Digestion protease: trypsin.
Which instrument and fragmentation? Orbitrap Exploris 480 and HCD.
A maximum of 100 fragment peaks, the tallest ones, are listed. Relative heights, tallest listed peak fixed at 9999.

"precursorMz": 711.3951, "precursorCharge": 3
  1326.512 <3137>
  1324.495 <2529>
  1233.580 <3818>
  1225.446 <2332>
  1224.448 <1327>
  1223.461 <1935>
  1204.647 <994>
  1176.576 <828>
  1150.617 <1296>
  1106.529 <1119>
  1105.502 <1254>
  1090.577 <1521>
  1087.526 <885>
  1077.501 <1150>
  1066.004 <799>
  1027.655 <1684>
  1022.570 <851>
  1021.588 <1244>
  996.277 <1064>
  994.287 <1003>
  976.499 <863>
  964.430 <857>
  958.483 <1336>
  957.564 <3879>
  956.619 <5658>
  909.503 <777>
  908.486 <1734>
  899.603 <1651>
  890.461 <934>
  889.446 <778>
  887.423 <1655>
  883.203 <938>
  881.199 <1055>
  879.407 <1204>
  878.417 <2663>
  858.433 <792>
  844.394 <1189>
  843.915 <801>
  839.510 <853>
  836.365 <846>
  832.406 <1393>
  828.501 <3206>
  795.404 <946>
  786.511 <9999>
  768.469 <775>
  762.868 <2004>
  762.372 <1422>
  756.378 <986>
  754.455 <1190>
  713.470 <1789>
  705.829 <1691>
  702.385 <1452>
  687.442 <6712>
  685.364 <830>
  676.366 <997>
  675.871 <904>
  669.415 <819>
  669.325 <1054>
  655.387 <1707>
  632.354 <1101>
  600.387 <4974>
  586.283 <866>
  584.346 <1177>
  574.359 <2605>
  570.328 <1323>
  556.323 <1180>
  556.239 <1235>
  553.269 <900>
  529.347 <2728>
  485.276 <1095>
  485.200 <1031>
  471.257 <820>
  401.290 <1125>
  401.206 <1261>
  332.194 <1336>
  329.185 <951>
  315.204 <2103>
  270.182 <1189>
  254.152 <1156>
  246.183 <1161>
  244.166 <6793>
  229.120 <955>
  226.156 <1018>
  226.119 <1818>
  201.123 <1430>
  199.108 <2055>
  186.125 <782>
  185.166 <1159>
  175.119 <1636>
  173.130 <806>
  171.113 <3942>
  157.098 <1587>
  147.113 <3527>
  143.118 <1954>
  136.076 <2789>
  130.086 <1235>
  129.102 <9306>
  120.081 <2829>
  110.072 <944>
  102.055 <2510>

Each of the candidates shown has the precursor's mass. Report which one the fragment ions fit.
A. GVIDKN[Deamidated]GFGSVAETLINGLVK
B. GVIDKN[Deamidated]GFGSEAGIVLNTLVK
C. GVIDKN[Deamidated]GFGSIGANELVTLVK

Candidate B, GVIDKN[Deamidated]GFGSEAGIVLNTLVK. Matched b and y fragment ions: 7 for A, 13 for B and 7 for C.

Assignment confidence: very likely
Annotation: immonium E = 102.055; immonium F = 120.081; a2 = 129.102; y1-NH3 = 130.086; y1 = 147.113; b2 = 157.098; y2 = 246.183; b3 = 270.182; internal-LNT = 329.185; b11++ = 553.269; y5 = 574.359; y6 = 687.442; y7 = 786.511; b9 = 889.446; y8 = 899.603; y9 = 956.619; y10 = 1027.655; b13 = 1233.580